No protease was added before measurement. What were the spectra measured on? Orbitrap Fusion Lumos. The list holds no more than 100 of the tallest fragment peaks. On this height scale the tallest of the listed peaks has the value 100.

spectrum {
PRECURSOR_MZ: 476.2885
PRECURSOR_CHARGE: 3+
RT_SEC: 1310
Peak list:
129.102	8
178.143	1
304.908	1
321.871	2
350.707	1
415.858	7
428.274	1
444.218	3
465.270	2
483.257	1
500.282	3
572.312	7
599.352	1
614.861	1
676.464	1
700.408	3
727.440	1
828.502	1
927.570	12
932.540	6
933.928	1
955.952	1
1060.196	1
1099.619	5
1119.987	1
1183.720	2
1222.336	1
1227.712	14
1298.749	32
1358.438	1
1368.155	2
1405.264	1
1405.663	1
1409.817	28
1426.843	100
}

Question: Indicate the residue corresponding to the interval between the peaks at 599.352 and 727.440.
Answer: Between the peaks lies a gap of 128.088, matching lysine (K), for which the residue mass is 128.095.

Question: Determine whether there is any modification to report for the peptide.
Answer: The answer is no.

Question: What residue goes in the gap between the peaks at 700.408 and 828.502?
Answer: Taking the difference yields 128.094, in agreement with lysine (K), residue mass 128.095.

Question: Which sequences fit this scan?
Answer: KAKGDVKKKGRPD [near certain, 99%]

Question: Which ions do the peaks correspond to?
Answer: 350.707: y6^2+; 428.274: b8^2+; 444.218: y4; 483.257: b5-NH3; 500.282: b5; 572.312: y5; 599.352: b6; 700.408: y6; 727.440: b7; 828.502: y7; 927.570: y8; 1099.619: y10; 1227.712: y11; 1298.749: y12; 1426.843: parent

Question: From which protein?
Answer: RRP12-like protein (RRP12, Q5JTH9), residues 1237 to 1249.

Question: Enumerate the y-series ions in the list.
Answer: y4, y5, y6, y7, y8, y10, y11 and y12.

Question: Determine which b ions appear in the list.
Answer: b5, b6, b7 and b8.

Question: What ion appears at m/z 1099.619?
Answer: At m/z 1099.619: y10, corresponding to the last 10 residues (GDVKKKGRPD), charge 1+.